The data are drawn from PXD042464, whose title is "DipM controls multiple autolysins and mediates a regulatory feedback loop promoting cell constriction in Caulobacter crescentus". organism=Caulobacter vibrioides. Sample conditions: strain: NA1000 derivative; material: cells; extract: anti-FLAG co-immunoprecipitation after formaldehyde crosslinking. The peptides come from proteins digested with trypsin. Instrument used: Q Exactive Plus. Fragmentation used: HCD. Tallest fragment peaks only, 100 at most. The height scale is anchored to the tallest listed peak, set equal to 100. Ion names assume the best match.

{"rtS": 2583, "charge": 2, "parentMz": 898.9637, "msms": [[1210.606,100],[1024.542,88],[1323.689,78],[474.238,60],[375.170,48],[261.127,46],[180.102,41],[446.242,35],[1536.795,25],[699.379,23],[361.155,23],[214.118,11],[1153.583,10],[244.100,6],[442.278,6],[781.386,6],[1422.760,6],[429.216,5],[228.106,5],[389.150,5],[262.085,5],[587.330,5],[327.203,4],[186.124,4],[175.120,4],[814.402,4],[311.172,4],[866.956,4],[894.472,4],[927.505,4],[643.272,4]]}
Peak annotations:
  175.120 y1 +R
  442.278 y4 +GPI
  699.379 y6 +EQ
  814.402 y7 +D
  1024.542 y9 +PI
  1153.583 y10 +E
  1210.606 y11 +G
  1323.689 y12 +I
  1422.760 y13 +V
  1536.795 y14 +N
  261.127 b2 +IM(ox)
  375.170 b3 +N
  474.238 b4 +V
  311.172 b3-64
  446.242 a4
  186.124 int. NV-28
  214.118 int. NV
  262.085 int. M(ox)N
  327.203 int. NVI
  361.155 int. M(ox)NV
Best hit: IM(ox)NVIGEPIDEQGPIR [99%]
Mods: oxidation on M2 | Chemical formula: C77H129N21O26S | Calculated mass: 1795.9138 Da | Mass error: -0.5 ppm | Intensity explained: 87% | Source protein: ATP synthase subunit beta (atpD, Q9A2V9) | Protein positions: 150-165 | Observed mass: 1795.913 Da | Order taken from the database: I1-M2, P8-I9, E11-Q12, G13-I15